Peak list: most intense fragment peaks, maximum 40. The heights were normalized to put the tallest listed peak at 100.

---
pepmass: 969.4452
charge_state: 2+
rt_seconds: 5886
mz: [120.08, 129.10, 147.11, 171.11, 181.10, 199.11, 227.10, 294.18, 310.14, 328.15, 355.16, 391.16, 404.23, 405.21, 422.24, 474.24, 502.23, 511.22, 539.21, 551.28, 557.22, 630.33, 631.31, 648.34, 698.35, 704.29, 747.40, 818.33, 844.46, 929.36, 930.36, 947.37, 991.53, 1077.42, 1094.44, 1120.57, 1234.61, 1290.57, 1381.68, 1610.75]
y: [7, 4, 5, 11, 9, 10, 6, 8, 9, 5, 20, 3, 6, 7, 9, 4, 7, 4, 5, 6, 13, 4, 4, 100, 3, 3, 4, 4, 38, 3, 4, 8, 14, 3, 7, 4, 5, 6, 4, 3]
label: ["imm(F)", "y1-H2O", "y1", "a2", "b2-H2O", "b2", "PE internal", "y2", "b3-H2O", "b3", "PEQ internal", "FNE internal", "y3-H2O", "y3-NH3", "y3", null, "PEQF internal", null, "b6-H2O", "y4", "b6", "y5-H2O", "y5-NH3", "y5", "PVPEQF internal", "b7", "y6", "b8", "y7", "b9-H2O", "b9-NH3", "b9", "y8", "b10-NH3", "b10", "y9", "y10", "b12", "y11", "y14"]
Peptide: PTEGGDFNEFPVPEQFK [0.99]
PTMs: none
Theoretical neutral mass: 1936.8843 Da
Source protein: Adenylyl cyclase-associated protein 1 (CAP1, Q01518)
Location: 442-458
Organism: Homo sapiens
Residues whose order the peaks leave open: P1-T2, G4-D6

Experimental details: Source species: Homo sapiens. Sample conditions: material: bladder tissue; method: LC-MS/MS, Q Exactive HF. Method used for fragmentation: HCD.